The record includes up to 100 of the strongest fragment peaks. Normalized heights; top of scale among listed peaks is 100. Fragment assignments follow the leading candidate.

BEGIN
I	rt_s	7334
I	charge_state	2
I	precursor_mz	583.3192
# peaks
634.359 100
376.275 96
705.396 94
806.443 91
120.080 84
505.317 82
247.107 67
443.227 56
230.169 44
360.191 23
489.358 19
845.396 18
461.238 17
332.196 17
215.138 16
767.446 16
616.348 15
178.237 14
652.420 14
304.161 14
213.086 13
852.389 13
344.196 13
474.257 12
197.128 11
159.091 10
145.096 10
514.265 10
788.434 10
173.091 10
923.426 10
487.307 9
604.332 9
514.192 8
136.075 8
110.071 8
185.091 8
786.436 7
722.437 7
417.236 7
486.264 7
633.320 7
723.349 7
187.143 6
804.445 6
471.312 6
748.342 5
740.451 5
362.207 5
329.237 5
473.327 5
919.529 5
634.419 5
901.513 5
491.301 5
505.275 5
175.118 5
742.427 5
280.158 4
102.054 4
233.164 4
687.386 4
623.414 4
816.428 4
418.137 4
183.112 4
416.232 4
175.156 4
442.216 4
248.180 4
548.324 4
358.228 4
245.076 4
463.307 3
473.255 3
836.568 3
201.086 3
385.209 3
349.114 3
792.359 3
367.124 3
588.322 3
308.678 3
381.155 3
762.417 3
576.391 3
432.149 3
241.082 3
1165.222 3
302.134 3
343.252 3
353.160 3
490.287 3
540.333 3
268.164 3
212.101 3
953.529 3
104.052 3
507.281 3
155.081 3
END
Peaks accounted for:
E immonium 102.054
F immonium 120.080
int TA-28 145.096
int TA-18 155.081
int TA 173.091
int LT-28 187.143
int LT-18 197.128
int AE 201.086
int LT 215.138
whole tag 230.169
b2 247.107
int TAE 302.134
a3 332.196
y4-18^2 344.196
b3 360.191
int FLT 362.207
y1 376.275
b4-18 443.227
b4 461.238
y2-18 487.307
y2 505.317
b5-18 514.265
y3-18 616.348
y3 634.359
y4-18 687.386
y4 705.396
y5-18 788.434
y5 806.443
y6-18 901.513
y6 919.529
Ranking:
- (ac)-GFLTAEEK(tmt), probability 99%
Modified residues: acetylation on the N-terminus and a TMT 6/10/11-plex tag on K8
Chemical formula: C50[13C]4H85N10[15N]O17
Calculated mass: 1164.6229 Da
Matched intensity: 69%
Bonds covered: 6 of 7
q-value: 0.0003
Species: Felis catus
Precursor neutral mass: 1164.624 Da

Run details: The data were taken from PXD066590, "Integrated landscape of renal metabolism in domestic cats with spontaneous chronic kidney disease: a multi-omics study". The sample under study is from Felis catus. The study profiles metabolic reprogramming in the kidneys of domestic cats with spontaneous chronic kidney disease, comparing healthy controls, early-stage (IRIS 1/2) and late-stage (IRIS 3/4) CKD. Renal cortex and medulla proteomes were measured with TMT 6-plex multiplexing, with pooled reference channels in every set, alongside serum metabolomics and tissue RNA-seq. The sample: material: kidney cortex. The peptides result from digestion with trypsin. Data were collected on Orbitrap Fusion Lumos.